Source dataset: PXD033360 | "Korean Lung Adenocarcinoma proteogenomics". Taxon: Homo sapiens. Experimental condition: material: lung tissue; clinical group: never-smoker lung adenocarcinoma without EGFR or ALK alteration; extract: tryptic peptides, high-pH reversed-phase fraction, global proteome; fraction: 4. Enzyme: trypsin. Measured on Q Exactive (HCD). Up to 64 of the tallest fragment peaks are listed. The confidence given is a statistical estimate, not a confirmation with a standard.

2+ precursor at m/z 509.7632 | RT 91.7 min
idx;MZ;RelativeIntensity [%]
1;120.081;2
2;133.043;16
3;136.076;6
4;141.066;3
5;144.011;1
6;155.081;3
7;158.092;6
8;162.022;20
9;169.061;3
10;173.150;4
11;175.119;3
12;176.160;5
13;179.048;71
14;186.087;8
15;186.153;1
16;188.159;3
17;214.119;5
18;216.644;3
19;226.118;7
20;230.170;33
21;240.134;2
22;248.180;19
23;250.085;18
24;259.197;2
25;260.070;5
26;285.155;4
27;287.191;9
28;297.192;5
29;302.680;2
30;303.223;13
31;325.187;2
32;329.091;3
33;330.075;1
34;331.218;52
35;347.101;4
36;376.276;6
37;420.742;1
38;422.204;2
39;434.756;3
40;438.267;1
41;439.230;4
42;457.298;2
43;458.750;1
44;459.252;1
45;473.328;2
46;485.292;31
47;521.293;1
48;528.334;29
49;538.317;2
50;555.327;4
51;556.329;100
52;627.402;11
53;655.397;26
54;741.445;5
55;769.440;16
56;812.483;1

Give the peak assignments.
133.043 [imm C(cam)], 155.081 [PG internal], 158.092 [NA-CO internal], 179.048 [y1], 186.087 [NA internal], 214.119 [VN internal], 226.118 [PGA internal], 230.170 [intact tag], 250.085 [y2], 285.155 [AVN internal], 303.223 [a1], 325.187 [PGAV internal], 331.218 [b1], 347.101 [y3-NH3], 439.230 [PGAVN internal], 457.298 [a3], 485.292 [b3], 528.334 [a4], 538.317 [b4-H2O], 556.329 [b4], 627.402 [a5], 655.397 [b5], 741.445 [a6], 769.440 [b6]

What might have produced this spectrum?
[+229.1629]-TPGAVNAC[+57.0215]
Certainty: firm, 99%
Other candidates: none

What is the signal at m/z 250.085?
m/z 250.085 = y2; the last 2 residues (AC), charge 1+.

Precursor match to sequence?
Calculated m/z: 509.7631; error: +0.2 ppm.